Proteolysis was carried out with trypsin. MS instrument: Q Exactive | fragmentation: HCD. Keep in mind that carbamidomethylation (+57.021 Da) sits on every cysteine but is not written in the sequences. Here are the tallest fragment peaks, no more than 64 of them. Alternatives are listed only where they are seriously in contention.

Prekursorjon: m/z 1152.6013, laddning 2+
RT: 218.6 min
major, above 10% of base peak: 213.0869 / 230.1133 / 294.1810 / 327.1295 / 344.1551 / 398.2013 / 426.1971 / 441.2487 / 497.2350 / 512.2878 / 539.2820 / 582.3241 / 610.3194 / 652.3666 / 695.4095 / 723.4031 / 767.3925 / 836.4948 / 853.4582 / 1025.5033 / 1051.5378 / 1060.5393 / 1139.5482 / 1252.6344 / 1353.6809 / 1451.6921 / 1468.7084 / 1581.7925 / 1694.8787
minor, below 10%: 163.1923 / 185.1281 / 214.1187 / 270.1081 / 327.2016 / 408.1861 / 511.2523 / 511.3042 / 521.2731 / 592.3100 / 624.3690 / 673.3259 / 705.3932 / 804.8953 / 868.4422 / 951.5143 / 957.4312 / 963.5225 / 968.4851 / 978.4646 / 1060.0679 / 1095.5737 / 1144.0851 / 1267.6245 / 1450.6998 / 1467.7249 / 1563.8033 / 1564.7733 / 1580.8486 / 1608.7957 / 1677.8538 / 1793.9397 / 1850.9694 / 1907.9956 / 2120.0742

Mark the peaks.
{"b(2)+": 185.1281, "internal PD": 213.0869, "internal NV": 214.1187, "internal PDG": 270.1081, "y(2)+": 294.1810, "internal PDGG": 327.1295, "internal GGVI": 327.2016, "internal PDGGV": 426.1971, "y(3)+": 441.2487, "b(6)+": 511.2523, "y(4)+": 512.2878, "internal PDGGVI": 539.2820, "a(7)+": 582.3241, "b(7)-H2O+": 592.3100, "b(7)+": 610.3194, "a(8)+": 695.4095, "b(8)-H2O+": 705.3932, "b(8)+": 723.4031, "b(9)+": 836.4948, "y(7)+": 853.4582, "b(10)+": 951.5143, "y(8)+": 968.4851, "y(9)+": 1025.5033, "y(20)-H2O++": 1051.5378, "y(20)++": 1060.5393, "y(10)+": 1139.5482, "parent-NH3++": 1144.0851, "y(11)+": 1252.6344, "y(12)+": 1353.6809, "y(13)-H2O+": 1450.6998, "y(13)-NH3+": 1451.6921, "y(13)+": 1468.7084, "y(14)-NH3+": 1564.7733, "y(14)+": 1581.7925, "y(15)-NH3+": 1677.8538, "y(15)+": 1694.8787, "y(16)+": 1793.9397, "y(17)+": 1850.9694, "y(18)+": 1907.9956, "y(20)+": 2120.0742}

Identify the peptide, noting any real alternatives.
1. ALPDGGVIIN[Deamidated]TLNGDQNVAFFK [very strong, 99%]

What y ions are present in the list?
y2, y3, y4, y7, y8, y9, y10, y11, y12, y13, y14, y15, y16, y17, y18 and y20.